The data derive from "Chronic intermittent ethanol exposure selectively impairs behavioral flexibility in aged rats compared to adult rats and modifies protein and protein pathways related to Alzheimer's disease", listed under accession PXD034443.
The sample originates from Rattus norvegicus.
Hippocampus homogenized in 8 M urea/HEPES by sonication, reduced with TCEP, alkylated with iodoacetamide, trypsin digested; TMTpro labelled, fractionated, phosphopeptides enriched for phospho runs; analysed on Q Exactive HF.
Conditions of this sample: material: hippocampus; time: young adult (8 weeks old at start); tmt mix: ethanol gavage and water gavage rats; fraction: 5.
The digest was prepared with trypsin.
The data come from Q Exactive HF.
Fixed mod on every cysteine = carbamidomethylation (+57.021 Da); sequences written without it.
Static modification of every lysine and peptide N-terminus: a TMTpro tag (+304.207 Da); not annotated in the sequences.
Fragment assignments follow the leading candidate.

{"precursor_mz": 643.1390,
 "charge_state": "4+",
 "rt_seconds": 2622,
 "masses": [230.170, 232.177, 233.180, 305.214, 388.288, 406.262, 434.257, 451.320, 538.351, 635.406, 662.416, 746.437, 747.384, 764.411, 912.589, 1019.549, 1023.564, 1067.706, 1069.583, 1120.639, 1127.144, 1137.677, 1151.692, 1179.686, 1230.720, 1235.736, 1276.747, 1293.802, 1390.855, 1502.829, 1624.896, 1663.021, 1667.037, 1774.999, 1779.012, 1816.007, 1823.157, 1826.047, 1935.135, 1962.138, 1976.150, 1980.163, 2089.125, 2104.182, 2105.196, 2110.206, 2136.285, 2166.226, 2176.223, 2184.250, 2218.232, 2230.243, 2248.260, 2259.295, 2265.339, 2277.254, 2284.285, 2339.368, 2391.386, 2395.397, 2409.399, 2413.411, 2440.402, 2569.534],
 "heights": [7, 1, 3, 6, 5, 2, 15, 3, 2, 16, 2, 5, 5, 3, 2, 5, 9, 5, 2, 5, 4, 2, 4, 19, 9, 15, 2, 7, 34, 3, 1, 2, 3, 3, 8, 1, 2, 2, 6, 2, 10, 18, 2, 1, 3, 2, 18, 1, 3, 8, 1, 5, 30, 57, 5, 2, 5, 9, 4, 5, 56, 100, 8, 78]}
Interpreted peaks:
  305.21 whole tag
  406.26 a1
  434.26 b1
  451.32 y1
  538.35 y2
  635.41 y3
  746.44 int. PSEK
  747.38 b4
  1067.71 y4
  1151.69 a5
  1179.69 b5
  1276.75 b6
  1293.80 y6
  1390.86 y7
  1502.83 b8
  1823.16 y8
  1935.14 b9
  2136.29 y11
  2569.53 parent
Rank 1: EPSEKPPEKPSK [99%]
Modified residues: only the fixed ones
Calculated mass: 2568.5269 Da
Cleavages seen: 8 of 11
Observed mass: 2568.527 Da
Residues whose order the peaks leave open: P2-E4, P7-E8